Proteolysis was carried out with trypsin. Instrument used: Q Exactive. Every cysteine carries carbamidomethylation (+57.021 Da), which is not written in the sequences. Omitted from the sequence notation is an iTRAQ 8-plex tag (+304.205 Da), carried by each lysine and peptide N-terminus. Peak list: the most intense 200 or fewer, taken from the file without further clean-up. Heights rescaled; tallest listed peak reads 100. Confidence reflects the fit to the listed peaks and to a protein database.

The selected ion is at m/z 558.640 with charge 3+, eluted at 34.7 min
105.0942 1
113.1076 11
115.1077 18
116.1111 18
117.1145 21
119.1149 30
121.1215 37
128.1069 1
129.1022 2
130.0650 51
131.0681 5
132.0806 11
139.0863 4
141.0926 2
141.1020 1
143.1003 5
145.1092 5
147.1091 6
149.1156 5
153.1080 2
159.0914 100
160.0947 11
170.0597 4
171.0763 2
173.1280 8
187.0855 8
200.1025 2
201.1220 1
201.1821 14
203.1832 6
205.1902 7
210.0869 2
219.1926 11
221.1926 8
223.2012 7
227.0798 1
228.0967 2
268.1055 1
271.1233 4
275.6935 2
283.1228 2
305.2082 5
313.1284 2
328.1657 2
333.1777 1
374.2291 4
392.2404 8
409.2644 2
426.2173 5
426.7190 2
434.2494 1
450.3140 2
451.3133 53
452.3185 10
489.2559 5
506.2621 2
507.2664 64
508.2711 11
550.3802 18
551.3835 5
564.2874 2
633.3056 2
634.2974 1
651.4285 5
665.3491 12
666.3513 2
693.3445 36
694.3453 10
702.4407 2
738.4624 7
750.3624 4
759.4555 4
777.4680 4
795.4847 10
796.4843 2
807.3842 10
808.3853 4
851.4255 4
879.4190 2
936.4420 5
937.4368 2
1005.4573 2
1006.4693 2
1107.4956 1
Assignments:
451.3133,y1
550.3802,y2
275.6935,y2++
651.4285,y3
738.4624,y4
795.4847,y5
392.2404,b1
507.2664,b2
693.3445,b3
879.4190,b4
936.4420,b5
777.4680,y5-H2O
489.2559,b2-H2O
1005.4573,b6-H2O
665.3491,a3
851.4255,a4
173.1280,int. TV-CO
201.1220,int. TV
159.0914,W immonium
305.2082,tag ion
113.1076,tag reporter
115.1077,tag reporter
116.1111,tag reporter
117.1145,tag reporter
119.1149,tag reporter
121.1215,tag reporter
160.0947,W immonium M+1
452.3185,y1 M+1
508.2711,b2 M+1
551.3835,y2 M+1
666.3513,a3 M+1
694.3453,b3 M+1
796.4843,y5 M+1
937.4368,b5 M+1
1006.4693,b6-H2O M+1
Proposed peptide: SDWWGSTVK (prob. 99%)
Modified residues: only the fixed ones | Monoisotopic mass: 1672.9034 Da | Share of listed intensity explained: 70% | Bonds covered: 8 of 8 | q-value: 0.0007